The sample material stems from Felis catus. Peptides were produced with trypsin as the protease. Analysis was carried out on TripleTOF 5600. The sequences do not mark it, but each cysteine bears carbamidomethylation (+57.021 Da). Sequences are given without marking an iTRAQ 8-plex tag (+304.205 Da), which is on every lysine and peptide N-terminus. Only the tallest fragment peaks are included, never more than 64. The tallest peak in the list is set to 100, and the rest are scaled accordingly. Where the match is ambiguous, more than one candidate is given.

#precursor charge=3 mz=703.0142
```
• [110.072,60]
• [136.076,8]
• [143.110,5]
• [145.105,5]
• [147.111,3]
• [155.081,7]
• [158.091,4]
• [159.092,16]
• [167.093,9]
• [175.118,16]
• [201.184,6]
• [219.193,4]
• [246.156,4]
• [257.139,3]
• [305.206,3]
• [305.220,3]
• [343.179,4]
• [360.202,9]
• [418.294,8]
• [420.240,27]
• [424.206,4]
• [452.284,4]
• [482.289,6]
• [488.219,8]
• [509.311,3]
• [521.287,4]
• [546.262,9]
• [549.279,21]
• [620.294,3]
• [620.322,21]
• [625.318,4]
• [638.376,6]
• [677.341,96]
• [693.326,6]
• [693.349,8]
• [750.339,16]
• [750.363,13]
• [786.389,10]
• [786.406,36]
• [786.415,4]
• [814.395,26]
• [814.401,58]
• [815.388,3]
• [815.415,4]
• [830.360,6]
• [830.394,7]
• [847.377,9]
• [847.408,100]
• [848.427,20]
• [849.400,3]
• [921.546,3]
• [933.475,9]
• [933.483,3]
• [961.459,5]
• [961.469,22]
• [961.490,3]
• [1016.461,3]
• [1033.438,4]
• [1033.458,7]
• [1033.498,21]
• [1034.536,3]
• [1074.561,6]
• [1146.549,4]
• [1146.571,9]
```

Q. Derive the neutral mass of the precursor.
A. First m/z − 1.00728, then × 3: 2106.021 Da.

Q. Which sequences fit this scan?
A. {"DEAGHFLWPGFGENAR": "very strong, 99%"}

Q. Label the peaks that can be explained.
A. 110.072: imm(H); 155.081: int(PG); 158.091: y1-NH3; 159.092: imm(W); 175.118: y1; 246.156: y2; 343.179: y3-NH3; 360.202: y3; 420.240: b1; 424.206: y8^2; 521.287: a2; 546.262: y5; 549.279: b2; 620.322: b3; 677.341: b4; 693.326: y6; 750.363: y7; 786.406: a5; 814.401: b5; 847.408: y8; 933.475: a6; 961.469: b6; 1016.461: y9-NH3; 1033.498: y9; 1074.561: b7; 1146.571: y10